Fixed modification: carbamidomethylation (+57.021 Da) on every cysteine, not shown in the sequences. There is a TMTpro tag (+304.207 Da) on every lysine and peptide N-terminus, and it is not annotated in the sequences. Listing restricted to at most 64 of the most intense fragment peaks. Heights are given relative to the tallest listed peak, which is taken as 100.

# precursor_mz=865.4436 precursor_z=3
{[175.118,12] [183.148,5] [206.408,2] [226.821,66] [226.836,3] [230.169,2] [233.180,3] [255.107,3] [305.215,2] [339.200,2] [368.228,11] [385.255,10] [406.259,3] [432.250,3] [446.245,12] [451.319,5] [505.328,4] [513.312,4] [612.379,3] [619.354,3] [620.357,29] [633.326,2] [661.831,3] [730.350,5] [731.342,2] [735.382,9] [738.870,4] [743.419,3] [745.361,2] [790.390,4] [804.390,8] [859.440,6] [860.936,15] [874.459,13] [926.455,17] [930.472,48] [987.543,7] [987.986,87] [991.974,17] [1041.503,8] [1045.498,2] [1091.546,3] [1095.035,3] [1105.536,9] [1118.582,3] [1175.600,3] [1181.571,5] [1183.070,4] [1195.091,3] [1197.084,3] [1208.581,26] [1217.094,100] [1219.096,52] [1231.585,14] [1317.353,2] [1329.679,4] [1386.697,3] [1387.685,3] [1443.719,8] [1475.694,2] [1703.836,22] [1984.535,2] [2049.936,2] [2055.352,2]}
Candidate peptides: {"TVDDRPYGGGPGMLMMVQPLR": 0.99}
Mass error: -1.9 ppm
Share of listed intensity explained: 55%
Cleavages seen: 18 of 20
Neutral mass: 2593.309 Da
Fragment assignments:
mz,ion
175.12,y1
305.22,whole tag
339.20,internal QPL
368.23,y3-NH3
385.26,y3
406.26,b1
446.25,b5 2+
505.33,b2
513.31,y4
612.38,y5
620.36,b3
633.33,b9 2+
661.83,b10 2+
730.35,b12-NH3 2+
735.38,b4
738.87,b12 2+
743.42,y6
804.39,b13 2+
859.44,prec-H2O 3+
860.94,b14 2+
874.46,y7
926.46,b15 2+
930.47,y17 2+
987.54,y8
987.99,y18 2+
991.97,b16 2+
1041.50,b17 2+
1045.50,y19 2+
1095.04,y20 2+
1105.54,b18 2+
1118.58,y9
1175.60,y10
1329.68,y12
1386.70,y13
1443.72,y14
1703.84,y16

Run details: Proteolytic enzyme: trypsin. MS/MS acquired on Orbitrap Fusion Lumos.